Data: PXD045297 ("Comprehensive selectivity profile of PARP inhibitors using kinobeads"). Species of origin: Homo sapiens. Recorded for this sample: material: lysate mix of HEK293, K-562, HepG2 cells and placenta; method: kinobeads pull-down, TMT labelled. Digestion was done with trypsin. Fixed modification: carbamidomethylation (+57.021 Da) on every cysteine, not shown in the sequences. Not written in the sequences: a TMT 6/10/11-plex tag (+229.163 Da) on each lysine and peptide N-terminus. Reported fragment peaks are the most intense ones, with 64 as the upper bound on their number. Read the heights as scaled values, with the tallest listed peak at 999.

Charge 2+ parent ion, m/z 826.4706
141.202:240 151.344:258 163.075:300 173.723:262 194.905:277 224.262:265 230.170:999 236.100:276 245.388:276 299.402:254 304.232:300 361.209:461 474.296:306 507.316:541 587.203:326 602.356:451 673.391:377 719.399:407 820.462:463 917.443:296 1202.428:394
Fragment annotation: 507.316 [y(2) +MK], 719.399 [y(4) +PD], 361.209 [b(1) +M], 474.296 [b(2) +L], 602.356 [b(3) +Q], 673.391 [b(4) +A], 820.462 [b(5) +F], 230.170 [cleaved tag]
Rank 1: MLQAFLPDMK
Reliability: near certain
PTMs: only the fixed ones | Monoisotopic mass: 1650.9243 Da | Order not shown by the fragments: P7-D8, M9-K10